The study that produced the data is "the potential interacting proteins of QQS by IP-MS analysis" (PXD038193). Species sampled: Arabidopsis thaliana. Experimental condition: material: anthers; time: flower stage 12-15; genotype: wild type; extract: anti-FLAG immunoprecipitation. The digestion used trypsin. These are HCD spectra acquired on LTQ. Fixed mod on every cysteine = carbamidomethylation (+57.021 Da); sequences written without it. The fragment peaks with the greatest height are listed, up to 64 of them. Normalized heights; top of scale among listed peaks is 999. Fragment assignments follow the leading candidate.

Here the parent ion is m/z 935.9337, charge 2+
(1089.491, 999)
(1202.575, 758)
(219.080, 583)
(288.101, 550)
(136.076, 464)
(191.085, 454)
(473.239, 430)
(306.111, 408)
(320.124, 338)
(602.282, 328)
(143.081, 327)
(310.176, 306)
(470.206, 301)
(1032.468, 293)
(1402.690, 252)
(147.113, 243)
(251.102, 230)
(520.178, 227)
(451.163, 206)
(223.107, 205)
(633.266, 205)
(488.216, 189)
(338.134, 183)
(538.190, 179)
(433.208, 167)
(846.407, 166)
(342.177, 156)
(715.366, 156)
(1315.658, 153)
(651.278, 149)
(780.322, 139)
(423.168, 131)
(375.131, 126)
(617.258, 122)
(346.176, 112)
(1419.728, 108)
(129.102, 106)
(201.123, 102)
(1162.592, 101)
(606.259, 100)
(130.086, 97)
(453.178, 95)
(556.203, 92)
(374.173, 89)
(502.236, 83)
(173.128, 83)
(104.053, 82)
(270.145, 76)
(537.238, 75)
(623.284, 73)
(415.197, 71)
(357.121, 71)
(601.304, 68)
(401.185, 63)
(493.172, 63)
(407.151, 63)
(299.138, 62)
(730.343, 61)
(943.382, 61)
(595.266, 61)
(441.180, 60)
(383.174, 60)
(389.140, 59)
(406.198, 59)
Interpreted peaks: 147.113: y1, 310.176: y2, 473.239: y3, 602.282: y4, 715.366: y5, 846.407: y6, 1032.468: y8, 1089.491: y9, 1202.575: y10, 1315.658: y11, 1402.690: y12, 219.080: b2, 306.111: b3, 556.203: b5, 129.102: y1-H2O, 130.086: y1-NH3, 288.101: b3-H2O, 451.163: b4-H2O, 651.278: b6-H2O, 191.085: a2, 173.128: int. SI-CO, 201.123: int. SI, 223.107: int. SY-CO, 251.102: int. SY, 320.124: int. SYS-H2O, 338.134: int. SYS, 374.173: int. EML, 375.131: int. GGEM, 406.198: int. LEY, 537.238: int. MLEY, 104.053: imm M, 136.076: imm Y
Peptide matches: {"SMSYSIIGGEMLEYYK": "firm, 99%"}
Calculated mass: 1869.8529 Da | Precursor mass error: -0.0 ppm | Bonds covered: 13 of 15 | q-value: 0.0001 | Observed mass: 1869.853 Da